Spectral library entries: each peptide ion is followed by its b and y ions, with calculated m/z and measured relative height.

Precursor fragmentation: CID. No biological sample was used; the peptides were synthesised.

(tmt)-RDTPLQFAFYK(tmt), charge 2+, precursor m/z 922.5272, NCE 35
376.276 39 y1
386.271 20 b1
501.298 42 b2
539.339 42 y2
544.309 2 b7++
579.827 4 b8++
602.346 10 b3
653.361 9 b9++
686.407 44 y3
734.893 8 b10++
757.445 30 y4
812.483 13 b5
904.513 62 y5
940.541 22 b6
1032.572 14 y6
1087.610 16 b7
1145.656 3 y7
1158.647 22 b8
1242.708 43 y8
1305.715 28 b9
1343.756 100 y9
1458.783 34 y10
1468.779 34 b10

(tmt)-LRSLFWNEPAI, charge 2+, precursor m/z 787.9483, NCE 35
300.192 12 y3
343.254 11 b1
429.234 4 y4
499.355 4 b2
516.813 3 b6++
543.277 21 y5
573.835 13 b7++
586.387 13 b3
616.825 2 y10++
638.356 100 b8++
686.882 38 b9++
699.471 16 b4
722.401 85 b10++
729.357 10 y6
846.540 10 b5
876.425 2 y7
1032.619 7 b6
1076.541 1 y9
1146.662 9 b7
1232.642 6 y10
1275.705 38 b8

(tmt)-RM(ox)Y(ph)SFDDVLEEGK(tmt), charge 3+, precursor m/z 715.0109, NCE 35
376.276 35 y1
386.271 4 b1
388.672 2 b3++
402.737 3 y5++
432.188 3 b4++
433.297 56 y2
452.271 3 y6++
505.722 7 b5++
533.307 3 b2
562.340 47 y3
563.236 52 b6++
567.298 1 y8++
620.749 100 b7++
670.283 88 b8++
684.348 28 y10++
691.382 80 y4
726.825 36 b9++
776.336 3 b3
791.347 64 b10++
804.466 39 y5
805.863 15 y11++
855.868 69 b11++
863.368 3 b4
879.381 3 y12++
884.379 15 b12++
903.535 22 y6
1010.437 1 b5
1018.562 13 y7
1125.464 4 b6
1133.589 1 y8
1240.491 2 b7
1339.559 3 b8

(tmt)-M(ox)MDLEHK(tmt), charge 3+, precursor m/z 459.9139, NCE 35
257.171 100 y2++
321.692 8 y3++
376.276 60 y1
377.206 16 b1
378.234 65 y4++
435.748 3 y5++
501.733 25 b6++
508.246 3 b2
513.335 43 y2
623.273 47 b3
642.377 5 y3
736.357 14 b4
865.400 25 b5

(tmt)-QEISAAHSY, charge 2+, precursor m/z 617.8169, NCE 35
269.113 3 y2
358.229 2 b1
406.172 14 y3
477.209 4 y4
483.764 85 b7++
487.271 6 b2
527.280 100 b8++
548.246 2 y5
600.355 14 b3
635.278 3 y6
687.387 6 b4
748.362 2 y7
758.425 18 b5
829.462 100 b6
877.405 1 y8
966.521 6 b7

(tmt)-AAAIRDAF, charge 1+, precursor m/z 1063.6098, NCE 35
301.207 3 b1
372.244 16 b2
443.282 32 b3
508.251 3 y4
556.366 28 b4
621.336 3 y5
692.373 4 y6
712.467 24 b5
763.410 5 y7
827.494 100 b6
898.531 47 b7

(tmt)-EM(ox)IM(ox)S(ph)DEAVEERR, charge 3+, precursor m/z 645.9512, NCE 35
230.635 18 y3++
331.220 12 y2
359.213 6 b1
380.209 41 y6++
444.730 100 y7++
502.244 41 y8++
585.743 88 y9++
589.305 12 y4
619.332 59 b3
881.367 12 b12++
1048.393 12 b6

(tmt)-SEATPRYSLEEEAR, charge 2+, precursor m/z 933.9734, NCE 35
375.199 17 y3
446.245 24 b2
504.241 31 y4
517.282 14 b3
618.330 28 b4
625.312 3 y10++
633.284 7 y5
675.836 7 y11++
682.356 7 b10++
711.355 72 y12++
715.382 3 b5
746.368 17 y6
775.876 7 y13++
811.399 28 b12++
833.400 7 y7
846.918 41 b13++
871.484 52 b6
996.463 24 y8
1034.547 7 b7
1234.663 3 b9
1249.617 10 y10
1363.706 45 b10
1421.702 10 y12
1492.748 38 b11
1621.791 100 b12
1692.828 41 b13

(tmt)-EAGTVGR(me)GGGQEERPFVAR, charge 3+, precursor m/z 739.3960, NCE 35
359.213 2 b1
373.227 2 y6++
430.250 2 b2
437.748 6 y7++
457.766 1 b7++
543.299 3 b10++
588.319 2 b4
589.346 7 y5
607.328 2 b11++
651.831 3 y12++
671.849 12 b12++
687.387 100 b5
744.409 2 b6
745.447 1 y6
814.421 4 b14++
874.489 2 y7
893.969 1 y17++
914.526 1 b7
929.488 3 y18++
986.016 3 b17++
1021.534 11 b18++
1342.691 2 b12

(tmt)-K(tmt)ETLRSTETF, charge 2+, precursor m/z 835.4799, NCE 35
267.134 1 y2
542.269 2 y9++
543.855 18 b5++
584.256 2 y5
587.428 27 b1
637.895 6 b7++
702.417 100 b8++
716.471 28 b2
740.357 20 y6
752.940 30 b9++
817.518 24 b3
853.441 6 y7
930.602 8 b4
954.489 27 y8
1083.532 16 y9
1086.703 2 b5
1173.736 1 b6
1274.783 1 b7
1403.826 2 b8

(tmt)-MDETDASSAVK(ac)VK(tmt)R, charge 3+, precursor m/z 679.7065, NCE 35
361.211 5 b1
401.279 2 y4++
450.813 2 y5++
476.238 24 b2
486.332 4 y6++
529.848 3 y7++
532.377 3 y2
573.364 6 y8++
605.280 10 b3
608.882 100 y9++
631.445 4 y3
666.396 4 y10++
703.837 1 b11++
706.328 3 b4
716.920 18 y11++
781.441 48 y12++
801.551 6 y4
821.355 48 b5
838.954 23 y13++
892.392 6 b6
900.619 5 y5
932.000 30 b13++
971.656 2 y6
979.424 3 b7
1058.688 4 y7
1066.456 1 b8
1137.493 3 b9
1145.720 2 y8
1216.757 2 y9
1236.562 3 b10
1406.667 2 b11

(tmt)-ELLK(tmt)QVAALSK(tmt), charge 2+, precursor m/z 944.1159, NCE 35
359.213 23 b1
376.276 37 y1
463.308 56 y2
472.297 28 b2
473.300 18 y7++
535.852 7 b5++
576.392 36 y3
585.381 42 b3
620.905 28 b7++
647.429 50 y4
651.929 36 y8++
656.424 41 b8++
708.471 17 y9++
712.966 16 b9++
718.466 77 y5
756.482 14 b10++
765.013 100 y10++
817.534 39 y6
945.593 2 y7
1070.697 64 b5
1169.766 61 b6
1240.803 54 b7
1302.851 36 y8
1311.840 48 b8
1415.935 19 y9
1424.924 41 b9
1511.956 20 b10
1529.019 16 y10

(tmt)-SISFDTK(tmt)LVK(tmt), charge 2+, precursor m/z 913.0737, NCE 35
317.202 9 b1
376.276 36 y1
430.286 12 b2
475.344 16 y2
517.318 9 b3
523.871 67 y5++
581.384 3 y6++
588.428 16 y3
619.363 10 b7++
654.918 5 y7++
664.387 6 b4
675.905 28 b8++
698.434 10 y8++
725.440 32 b9++
754.976 16 y9++
779.414 100 b5
880.461 12 b6
945.686 10 y4
1046.734 99 y5
1161.761 16 y6
1237.719 17 b7
1308.829 13 y7
1350.803 20 b8
1395.861 32 y8
1449.872 44 b9
1508.945 9 y9